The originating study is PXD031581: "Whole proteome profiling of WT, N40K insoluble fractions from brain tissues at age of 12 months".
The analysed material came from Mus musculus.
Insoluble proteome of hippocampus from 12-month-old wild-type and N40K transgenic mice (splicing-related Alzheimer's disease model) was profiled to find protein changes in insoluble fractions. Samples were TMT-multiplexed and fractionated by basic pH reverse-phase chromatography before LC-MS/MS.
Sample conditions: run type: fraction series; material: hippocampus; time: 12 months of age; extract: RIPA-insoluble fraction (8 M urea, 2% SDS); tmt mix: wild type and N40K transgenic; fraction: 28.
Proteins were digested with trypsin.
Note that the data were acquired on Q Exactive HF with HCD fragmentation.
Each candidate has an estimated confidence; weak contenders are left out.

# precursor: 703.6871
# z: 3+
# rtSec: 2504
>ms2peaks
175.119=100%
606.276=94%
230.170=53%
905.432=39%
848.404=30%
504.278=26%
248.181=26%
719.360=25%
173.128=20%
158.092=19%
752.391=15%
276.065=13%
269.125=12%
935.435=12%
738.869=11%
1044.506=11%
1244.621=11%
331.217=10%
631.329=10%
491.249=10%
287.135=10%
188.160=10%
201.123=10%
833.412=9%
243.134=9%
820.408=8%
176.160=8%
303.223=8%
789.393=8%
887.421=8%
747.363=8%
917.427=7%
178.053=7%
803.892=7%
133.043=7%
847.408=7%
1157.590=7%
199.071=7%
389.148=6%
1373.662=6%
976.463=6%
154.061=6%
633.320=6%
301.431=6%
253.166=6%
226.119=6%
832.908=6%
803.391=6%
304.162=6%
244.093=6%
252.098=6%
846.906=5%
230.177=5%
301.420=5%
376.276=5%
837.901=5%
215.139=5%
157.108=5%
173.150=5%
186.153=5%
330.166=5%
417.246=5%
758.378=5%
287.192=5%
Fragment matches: {"133.043": "imm C(cam)", "157.108": "y1-H2O+", "158.092": "y1-NH3+", "173.128": "int(SL-CO)", "175.119": "y1+", "201.123": "int(SL)", "215.139": "int(LE-CO)", "230.170": "whole tag", "243.134": "int(LE)", "244.093": "int(NE)", "276.065": "int(C[+57.0215]D)", "287.135": "y2-NH3+", "303.223": "a1+", "304.162": "y2+", "330.166": "int(LES)", "331.217": "b1+", "389.148": "int(C[+57.0215]DL)", "417.246": "y3+", "491.249": "b2+", "504.278": "y4+", "606.276": "b3+", "631.329": "b9++", "633.320": "y5+", "719.360": "b4+", "738.869": "b11++", "747.363": "y6+", "752.391": "y13++", "803.391": "b12++", "803.892": "b12++ 13C", "820.408": "a5+", "837.901": "b13-H2O++", "846.906": "b13++", "847.408": "b13++ 13C", "848.404": "b5+", "887.421": "y8-H2O+", "905.432": "y8+", "917.427": "b6-H2O+", "935.435": "b6+", "1044.506": "y9-NH3+", "1157.590": "y10-NH3+", "1244.621": "b9-NH3+", "1373.662": "y12-NH3+"}
Plausible peptides:
  [+229.1629]-TC[+57.0215]DLESLRGTNESLER | confident
Mods: a TMT 6/10/11-plex tag on the N-terminus and carbamidomethylation on C2; Precursor error: +1.1 ppm; Bonds covered: 14 of 15; Protein: Glial fibrillary acidic protein (Gfap, P03995); Location: 290-305; Taxon: Mus musculus; Measured neutral mass: 2108.039 Da; Order not fixed by the main ion series: L7-R8